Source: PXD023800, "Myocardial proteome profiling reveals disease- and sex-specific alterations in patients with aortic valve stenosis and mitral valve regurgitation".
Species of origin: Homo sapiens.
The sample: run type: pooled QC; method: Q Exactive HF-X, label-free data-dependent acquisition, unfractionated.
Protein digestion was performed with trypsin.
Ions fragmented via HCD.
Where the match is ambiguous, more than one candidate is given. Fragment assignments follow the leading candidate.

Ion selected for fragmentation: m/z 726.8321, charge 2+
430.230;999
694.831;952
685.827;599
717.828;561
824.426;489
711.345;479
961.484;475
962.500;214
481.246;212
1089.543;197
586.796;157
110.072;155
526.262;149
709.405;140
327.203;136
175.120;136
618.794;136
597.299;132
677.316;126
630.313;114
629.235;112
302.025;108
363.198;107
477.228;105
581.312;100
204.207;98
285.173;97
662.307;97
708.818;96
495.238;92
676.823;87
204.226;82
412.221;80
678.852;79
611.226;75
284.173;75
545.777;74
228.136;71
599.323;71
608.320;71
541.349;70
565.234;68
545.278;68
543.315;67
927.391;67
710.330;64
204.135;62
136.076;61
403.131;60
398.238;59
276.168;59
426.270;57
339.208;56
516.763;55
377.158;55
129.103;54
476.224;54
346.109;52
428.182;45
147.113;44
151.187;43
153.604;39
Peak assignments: 175.120 = y1 +R, 276.168 = y2 +T, 363.198 = y3 +S, 526.262 = y4 +Y, 597.299 = y5 +A, 711.345 = y6 +N, 824.426 = y7 +L, 961.484 = y8 +H, 481.246 = y8^2+, 516.763 = y9^2+ +A, 1089.543 = y10 +G, 545.278 = y10^2+, 618.794 = y11^2+ +M[Oxidation], 662.307 = y12^2+ +S, 629.235 = b6, 927.391 = b9 +LNA, 586.796 = y11-CH4SO^2+, 630.313 = y12-CH4SO^2+, 346.109 = b3-H2O, 403.131 = b4-H2O, 565.234 = b6-CH4SO, 611.226 = b6-H2O, 694.831 = prec-CH4SO^2+, 717.828 = prec-H2O^2+, 228.136 = internal LN, 110.072 = imm(H), 136.076 = imm(Y), 545.777 = y10^2+ isotope
Top candidate: ESM[Oxidation]GAHLNAYSTR
Reliability: 99%
Modifications: oxidation on M3; Elemental formula: C59H93N19O22S; Monoisotopic mass: 1451.6463 Da; Error: +2.3 ppm; From protein: Cytochrome b-c1 complex subunit 1, mitochondrial (UQCRC1, P31930); Species: Homo sapiens; Residues whose order the peaks leave open: none